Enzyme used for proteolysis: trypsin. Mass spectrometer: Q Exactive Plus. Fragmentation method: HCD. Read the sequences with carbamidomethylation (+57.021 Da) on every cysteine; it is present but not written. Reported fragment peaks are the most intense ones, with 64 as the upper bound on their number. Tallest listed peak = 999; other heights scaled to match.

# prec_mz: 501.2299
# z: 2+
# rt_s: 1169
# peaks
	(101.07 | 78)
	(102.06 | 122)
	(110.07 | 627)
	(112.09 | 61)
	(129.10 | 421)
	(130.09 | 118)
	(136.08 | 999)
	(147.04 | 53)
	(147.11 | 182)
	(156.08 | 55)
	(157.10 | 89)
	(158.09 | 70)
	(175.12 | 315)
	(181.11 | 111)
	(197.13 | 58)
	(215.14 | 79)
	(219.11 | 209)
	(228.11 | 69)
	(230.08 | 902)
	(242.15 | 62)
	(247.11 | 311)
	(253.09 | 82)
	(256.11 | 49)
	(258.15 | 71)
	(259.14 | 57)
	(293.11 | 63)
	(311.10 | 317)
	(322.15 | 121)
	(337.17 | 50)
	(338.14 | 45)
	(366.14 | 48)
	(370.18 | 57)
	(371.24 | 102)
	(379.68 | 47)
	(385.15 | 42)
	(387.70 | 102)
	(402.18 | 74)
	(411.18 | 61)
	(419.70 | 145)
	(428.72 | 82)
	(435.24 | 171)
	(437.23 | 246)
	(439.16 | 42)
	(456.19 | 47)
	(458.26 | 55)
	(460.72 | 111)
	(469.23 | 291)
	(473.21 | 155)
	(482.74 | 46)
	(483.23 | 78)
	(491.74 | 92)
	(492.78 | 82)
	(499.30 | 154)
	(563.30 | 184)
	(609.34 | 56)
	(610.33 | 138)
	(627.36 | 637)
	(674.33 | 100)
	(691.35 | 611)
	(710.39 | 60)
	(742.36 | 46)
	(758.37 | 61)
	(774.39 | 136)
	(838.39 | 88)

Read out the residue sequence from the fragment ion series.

For the precursor at m/z 501.2299 in charge state 2+, the neutral mass is 1000.445 Da.

Stepping through the y ions from the C-terminus, beginning from water plus a proton (19.018):
y1 175.12: +156.10 = R
y2 322.15: +147.03 = M(+15.99)
y3 435.24: +113.09 = L/I
y4 563.30: +128.06 = Q
y5 691.35: +128.05 = Q
y6 838.39: +147.04 = M(+15.99)
Remaining mass between the last y ion and MH+: 163.06 = Y

Reading from the N-terminal end, the b series starts at a proton (1.007):
b2 311.10: +310.09 = tentatively M(+15.99) + Y, order unknown
b3 439.16: +128.06 = Q

Peptide matched to the spectrum: YM(+15.99)QQLM(+15.99)R, computed mass 1000.447 Da. The ladders do not distinguish L from I.

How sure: confident
Explained peaks: 136.08: Imm-Y; 627.36: y5-CH4SO; 691.35: y5; 311.10: b2; 175.12: y1; 247.11: b2-CH4SO; 469.23: parent-CH4SO^2; 563.30: y4; 435.24: y3; 499.30: y4-CH4SO; 419.70: y6^2; 774.39: y6-CH4SO; 322.15: y2; 371.24: y3-CH4SO; 387.70: y6-CH4SO^2; 674.33: y5-NH3; 838.39: y6; 101.07: Imm-Q; 158.09: y1-NH3; 112.09: Imm-R-NH3; 411.18: y6-NH3^2; 439.16: b3